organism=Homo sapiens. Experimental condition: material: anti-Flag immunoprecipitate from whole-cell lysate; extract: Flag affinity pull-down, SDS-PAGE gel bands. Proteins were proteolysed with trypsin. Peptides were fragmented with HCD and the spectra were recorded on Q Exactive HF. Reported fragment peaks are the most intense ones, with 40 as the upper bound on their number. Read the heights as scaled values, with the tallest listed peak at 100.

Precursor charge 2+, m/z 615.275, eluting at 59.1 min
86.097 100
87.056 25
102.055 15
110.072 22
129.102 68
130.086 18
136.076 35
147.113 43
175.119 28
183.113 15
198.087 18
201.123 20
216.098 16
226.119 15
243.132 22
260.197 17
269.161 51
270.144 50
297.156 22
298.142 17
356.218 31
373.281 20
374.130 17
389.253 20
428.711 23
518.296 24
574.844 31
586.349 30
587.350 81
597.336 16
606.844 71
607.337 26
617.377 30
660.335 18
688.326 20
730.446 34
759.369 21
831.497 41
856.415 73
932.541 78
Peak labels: 87.056 immonium N, 102.055 immonium E, 175.119 y(1), 374.130 b(4), 428.711 y(8)^2, 688.326 y(6), 759.369 y(7), 856.415 y(8)
Peptide: SGNDPAAEEPSR
Match confidence: 0.80
Precursor neutral mass: 1228.535 Da